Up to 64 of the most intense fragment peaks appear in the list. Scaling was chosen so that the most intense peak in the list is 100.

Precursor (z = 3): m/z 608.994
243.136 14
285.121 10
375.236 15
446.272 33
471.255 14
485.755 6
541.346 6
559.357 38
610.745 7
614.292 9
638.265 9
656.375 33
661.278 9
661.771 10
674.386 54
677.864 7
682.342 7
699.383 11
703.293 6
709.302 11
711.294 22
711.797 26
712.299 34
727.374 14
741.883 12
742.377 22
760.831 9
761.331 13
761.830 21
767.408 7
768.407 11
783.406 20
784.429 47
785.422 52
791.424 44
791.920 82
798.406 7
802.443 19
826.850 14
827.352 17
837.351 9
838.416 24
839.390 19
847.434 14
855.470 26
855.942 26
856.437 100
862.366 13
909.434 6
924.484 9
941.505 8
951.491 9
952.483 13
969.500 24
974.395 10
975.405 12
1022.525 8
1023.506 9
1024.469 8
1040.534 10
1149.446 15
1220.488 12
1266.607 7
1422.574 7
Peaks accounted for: 243.136: b2, 375.236: y3, 446.272: y4, 541.346: y5-H2O, 559.357: y5, 656.375: y6-H2O, 674.386: y6, 677.864: y12 2+, 742.377: b6, 783.406: y14-NH3 2+, 784.429: y7-H2O, 785.422: y7-NH3, 791.920: y14 2+, 802.443: y7, 839.390: b7, 847.434: y15-H2O 2+, 855.470: y8-H2O, 856.437: y15 2+, 924.484: a8, 952.483: b8, 1023.506: b9, 1266.607: b11
Call: LEVERDN[-17.0265]LAQDLATVR [50%] or LEVERDNLAQ[-17.0265]DLATVR [20%]
These differ only in where the modification sits.

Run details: Organism: Homo sapiens. Sample details: material: cerebral cortex; clinical group: Alzheimer disease; extract: sarkosyl-insoluble fraction. The peptides come from proteins digested with trypsin. Measurements were performed with timsTOF Pro as the instrument.